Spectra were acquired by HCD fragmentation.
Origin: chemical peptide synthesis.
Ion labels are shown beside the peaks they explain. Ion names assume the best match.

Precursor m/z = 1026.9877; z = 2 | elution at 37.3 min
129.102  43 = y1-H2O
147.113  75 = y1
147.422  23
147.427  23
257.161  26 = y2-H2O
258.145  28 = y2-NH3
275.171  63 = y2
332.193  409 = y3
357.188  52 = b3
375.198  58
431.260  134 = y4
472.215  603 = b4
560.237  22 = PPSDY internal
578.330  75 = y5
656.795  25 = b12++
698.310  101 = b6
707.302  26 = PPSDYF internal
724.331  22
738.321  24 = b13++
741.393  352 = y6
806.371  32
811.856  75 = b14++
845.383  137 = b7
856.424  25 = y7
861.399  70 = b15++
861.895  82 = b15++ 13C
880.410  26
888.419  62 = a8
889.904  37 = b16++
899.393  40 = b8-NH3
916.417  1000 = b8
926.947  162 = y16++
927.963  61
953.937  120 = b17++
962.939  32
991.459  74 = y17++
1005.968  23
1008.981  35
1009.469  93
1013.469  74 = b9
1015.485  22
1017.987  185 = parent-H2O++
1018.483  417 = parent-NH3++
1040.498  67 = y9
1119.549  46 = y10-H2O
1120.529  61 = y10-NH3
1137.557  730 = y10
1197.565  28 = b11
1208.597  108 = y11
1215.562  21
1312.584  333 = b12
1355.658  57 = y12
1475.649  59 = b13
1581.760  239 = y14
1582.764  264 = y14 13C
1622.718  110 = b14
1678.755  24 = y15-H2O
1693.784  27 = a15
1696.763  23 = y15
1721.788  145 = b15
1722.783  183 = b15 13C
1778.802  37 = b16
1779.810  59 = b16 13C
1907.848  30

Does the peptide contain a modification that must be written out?
No, nothing to report.

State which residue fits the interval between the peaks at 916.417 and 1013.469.
The gap comes to 97.052. The residue that fits is proline (P), residue mass 97.053.

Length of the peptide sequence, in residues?
It contains 18 residues.

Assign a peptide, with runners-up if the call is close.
{"AERDPEFAPPSDYFVGQK": "secure, 99%"}

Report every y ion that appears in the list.
y1, y2, y3, y4, y5, y6, y7, y9, y10, y11, y12, y14, y15, y16 and y17.

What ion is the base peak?
At m/z 916.417 the ion is b8, which denotes the first 8 residues (AERDPEFA), charge 1+.

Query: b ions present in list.
b3, b4, b6, b7, b8, b9, b11, b12, b13, b14, b15, b16 and b17.

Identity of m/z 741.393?
m/z 741.393: y6, the last 6 residues (YFVGQK), charge 1+.